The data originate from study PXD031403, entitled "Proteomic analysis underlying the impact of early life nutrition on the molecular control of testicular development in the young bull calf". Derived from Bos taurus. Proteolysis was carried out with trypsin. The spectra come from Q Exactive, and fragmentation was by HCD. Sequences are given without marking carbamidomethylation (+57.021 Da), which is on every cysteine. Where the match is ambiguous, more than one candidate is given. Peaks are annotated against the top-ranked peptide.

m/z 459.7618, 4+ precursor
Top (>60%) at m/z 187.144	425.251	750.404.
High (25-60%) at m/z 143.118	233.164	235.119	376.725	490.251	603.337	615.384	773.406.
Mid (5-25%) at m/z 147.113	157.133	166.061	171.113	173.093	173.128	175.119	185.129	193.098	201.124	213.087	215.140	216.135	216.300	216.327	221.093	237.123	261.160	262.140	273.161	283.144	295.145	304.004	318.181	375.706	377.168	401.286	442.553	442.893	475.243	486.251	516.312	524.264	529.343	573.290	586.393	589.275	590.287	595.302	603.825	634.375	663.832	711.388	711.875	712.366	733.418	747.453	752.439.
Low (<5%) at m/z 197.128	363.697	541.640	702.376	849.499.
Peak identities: 175.119 -> y1 +R, 401.286 -> y3 +II, 516.312 -> y4 +D, 615.384 -> y5 +V, 752.439 -> y6 +H, 376.725 -> y6(2+), 849.499 -> y7 +P, 425.251 -> y7(2+), 603.825 -> y10(2+) +LED, 711.388 -> y12(2+) +SK, 215.140 -> b2 +TL, 702.376 -> y12-H2O(2+), 197.128 -> b2-H2O, 187.144 -> a2
Rank 1: TLSLSKLEDPHVDIIR
Posterior probability: 99%
Modified residues: none | Calculated monoisotopic mass: 1835.0153 Da | Share of listed intensity explained: 31% | Bond coverage: 9 of 15 | Protein match: Transmembrane protein 43 (TMEM43, A0AAA9S182) | Protein's organism: Bos taurus | Stretches of unproven order: T1-L2, S3-L4, S5-K6, L7-D9
Probable second peptide in the scan: GLFIIDDK [z=2] - 147.113 -> y1, 171.113 -> b2, 262.140 -> y2, 318.181 -> b3, 377.168 -> y3, 490.251 -> y4, 603.337 -> y5, 750.404 -> y6